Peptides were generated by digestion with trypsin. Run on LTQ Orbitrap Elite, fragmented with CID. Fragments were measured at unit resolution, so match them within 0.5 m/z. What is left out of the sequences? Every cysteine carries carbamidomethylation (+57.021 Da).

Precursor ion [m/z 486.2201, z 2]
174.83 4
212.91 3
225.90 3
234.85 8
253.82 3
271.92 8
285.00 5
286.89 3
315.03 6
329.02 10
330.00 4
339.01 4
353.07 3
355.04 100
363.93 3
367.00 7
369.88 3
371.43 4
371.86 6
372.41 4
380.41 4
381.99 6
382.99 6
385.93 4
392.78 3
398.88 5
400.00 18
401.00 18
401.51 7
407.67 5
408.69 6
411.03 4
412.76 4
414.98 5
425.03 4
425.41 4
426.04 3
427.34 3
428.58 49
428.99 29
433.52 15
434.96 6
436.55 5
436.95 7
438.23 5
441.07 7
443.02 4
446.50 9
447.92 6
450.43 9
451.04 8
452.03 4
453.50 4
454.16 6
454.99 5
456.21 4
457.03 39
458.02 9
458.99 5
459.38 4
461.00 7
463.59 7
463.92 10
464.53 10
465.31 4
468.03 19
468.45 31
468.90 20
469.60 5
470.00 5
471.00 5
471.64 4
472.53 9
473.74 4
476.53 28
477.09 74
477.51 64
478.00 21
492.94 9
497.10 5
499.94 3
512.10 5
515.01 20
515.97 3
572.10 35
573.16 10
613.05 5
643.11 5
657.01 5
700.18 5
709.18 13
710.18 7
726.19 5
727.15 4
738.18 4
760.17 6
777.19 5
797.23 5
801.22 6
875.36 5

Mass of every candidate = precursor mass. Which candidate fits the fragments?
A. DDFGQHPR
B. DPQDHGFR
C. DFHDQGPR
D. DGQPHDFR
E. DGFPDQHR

The answer is C.

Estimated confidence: 99%
Peak labels:
mz,ion
329.02,y3
457.03,y4
572.10,y5
709.18,y6
355.04,y6^2
428.58,y7^2
400.00,b3
515.01,b4
643.11,b5
700.18,b6
797.23,b7
381.99,b3-H2O
497.10,b4-H2O
477.09,parent-H2O^2
458.02,y4 13C
515.97,b4 13C
573.16,y5 13C
710.18,y6 13C